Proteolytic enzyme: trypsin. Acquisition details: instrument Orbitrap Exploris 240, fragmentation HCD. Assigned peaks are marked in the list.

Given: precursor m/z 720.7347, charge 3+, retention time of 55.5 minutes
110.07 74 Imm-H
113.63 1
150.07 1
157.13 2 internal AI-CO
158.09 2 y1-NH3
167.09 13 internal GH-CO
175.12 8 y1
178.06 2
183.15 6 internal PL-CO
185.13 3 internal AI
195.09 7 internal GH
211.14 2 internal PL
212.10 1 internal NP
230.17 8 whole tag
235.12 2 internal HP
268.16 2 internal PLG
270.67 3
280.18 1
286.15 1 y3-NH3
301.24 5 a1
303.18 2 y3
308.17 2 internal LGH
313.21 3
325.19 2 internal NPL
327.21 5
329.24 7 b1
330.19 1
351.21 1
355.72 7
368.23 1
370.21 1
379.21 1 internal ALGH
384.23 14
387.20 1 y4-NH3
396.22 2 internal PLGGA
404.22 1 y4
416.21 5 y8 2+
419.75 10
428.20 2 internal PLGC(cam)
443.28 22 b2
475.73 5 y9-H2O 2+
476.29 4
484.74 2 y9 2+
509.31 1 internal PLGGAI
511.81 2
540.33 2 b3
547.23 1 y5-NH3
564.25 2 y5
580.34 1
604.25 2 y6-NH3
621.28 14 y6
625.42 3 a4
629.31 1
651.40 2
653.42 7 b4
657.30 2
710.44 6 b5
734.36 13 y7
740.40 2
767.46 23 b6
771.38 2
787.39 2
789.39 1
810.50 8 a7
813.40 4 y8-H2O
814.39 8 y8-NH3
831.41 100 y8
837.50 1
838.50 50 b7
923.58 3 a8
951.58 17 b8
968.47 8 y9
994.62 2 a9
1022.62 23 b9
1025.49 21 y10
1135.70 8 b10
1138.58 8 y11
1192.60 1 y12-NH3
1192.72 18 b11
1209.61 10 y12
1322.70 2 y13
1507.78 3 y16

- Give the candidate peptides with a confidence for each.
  {"(tmt)-VNPLGGAIALGHPLGC(cam)TGAR": "confident"}

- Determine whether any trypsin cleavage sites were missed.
  Count: 0.

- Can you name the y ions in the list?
  y1, y3, y4, y5, y6, y7, y8, y9, y10, y11, y12, y13 and y16.

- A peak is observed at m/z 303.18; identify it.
  The ion at m/z 303.18 is y3, corresponding to the last 3 residues (GAR), charge 1+.

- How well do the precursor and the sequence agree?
  theoretical_mz=720.7352; error=-0.6 ppm.